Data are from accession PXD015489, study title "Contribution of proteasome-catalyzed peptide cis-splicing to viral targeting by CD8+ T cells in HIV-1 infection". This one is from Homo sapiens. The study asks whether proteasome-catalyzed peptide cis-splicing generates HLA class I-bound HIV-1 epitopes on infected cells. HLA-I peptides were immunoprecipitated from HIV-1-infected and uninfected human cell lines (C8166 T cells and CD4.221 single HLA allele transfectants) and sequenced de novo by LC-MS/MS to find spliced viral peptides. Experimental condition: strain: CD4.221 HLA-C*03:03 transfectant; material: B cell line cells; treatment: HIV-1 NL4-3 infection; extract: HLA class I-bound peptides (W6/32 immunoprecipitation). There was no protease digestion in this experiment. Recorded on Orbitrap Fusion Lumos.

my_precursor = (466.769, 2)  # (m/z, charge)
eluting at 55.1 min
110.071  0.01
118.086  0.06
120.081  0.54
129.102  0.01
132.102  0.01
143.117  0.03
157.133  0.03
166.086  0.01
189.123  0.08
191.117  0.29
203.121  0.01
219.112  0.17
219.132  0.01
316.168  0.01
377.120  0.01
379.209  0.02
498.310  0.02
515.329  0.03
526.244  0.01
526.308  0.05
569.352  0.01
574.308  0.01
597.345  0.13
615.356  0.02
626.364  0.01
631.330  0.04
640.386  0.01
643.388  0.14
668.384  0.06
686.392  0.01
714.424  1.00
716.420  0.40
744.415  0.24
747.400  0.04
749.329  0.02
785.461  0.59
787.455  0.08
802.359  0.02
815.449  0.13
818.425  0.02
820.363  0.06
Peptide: FAAQRGLAV
Reliability: 99%
Monoisotopic mass: 931.5240 Da
Bond coverage: 8 of 8
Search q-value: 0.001
Taxon: Homo sapiens
Precursor neutral mass: 931.523 Da
Explained peaks:
y7: 714.424
y8: 785.461
immonium F: 120.081
a7: 716.420
a2: 191.117
b7: 744.415
b2: 219.112
y6: 643.388
b8: 815.449
y2: 189.123
a8: 787.455
y1: 118.086
b6: 631.330
y5: 515.329
b5: 574.308
y6-NH3: 626.364
b6^2: 316.168